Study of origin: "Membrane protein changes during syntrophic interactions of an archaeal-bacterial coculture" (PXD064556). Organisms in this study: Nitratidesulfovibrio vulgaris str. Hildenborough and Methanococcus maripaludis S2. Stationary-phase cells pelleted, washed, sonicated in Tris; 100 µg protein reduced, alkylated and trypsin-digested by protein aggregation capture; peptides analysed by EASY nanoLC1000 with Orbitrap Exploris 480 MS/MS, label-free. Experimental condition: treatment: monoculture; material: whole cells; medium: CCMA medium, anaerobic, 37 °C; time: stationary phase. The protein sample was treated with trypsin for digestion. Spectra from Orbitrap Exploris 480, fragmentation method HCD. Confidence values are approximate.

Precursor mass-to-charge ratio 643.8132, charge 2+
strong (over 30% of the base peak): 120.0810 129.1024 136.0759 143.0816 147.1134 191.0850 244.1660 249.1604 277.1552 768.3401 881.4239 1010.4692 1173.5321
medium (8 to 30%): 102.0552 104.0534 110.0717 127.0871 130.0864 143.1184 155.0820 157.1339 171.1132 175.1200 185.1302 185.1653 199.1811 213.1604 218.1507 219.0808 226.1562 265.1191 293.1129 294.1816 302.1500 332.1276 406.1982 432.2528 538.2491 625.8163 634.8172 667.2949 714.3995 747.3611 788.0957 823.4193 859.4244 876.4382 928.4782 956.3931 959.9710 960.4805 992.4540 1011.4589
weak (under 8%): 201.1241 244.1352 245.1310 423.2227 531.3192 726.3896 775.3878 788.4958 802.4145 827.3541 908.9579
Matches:
1. IYELTEDEFK: 99%
Chemical formula: C59H87N11O21; Cleavages seen: 9 of 9; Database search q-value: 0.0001; Taxon: Methanococcus maripaludis; Measured neutral mass: 1285.612 Da; Order taken from the database: none
Fragment assignments:
m/z 102.0552: immonium E
m/z 120.0810: immonium F
m/z 129.1024: y1-H2O+
m/z 130.0864: y1-NH3+
m/z 136.0759: immonium Y
m/z 147.1134: y1+
m/z 249.1604: a2+
m/z 265.1191: int. YE-CO
m/z 277.1552: b2+
m/z 293.1129: int. YE
m/z 294.1816: y2+
m/z 406.1982: b3+
m/z 423.2227: y3+
m/z 538.2491: y4+
m/z 667.2949: y5+
m/z 768.3401: y6+
m/z 881.4239: y7+
m/z 992.4540: y8-H2O+
m/z 1010.4692: y8+
m/z 1173.5321: y9+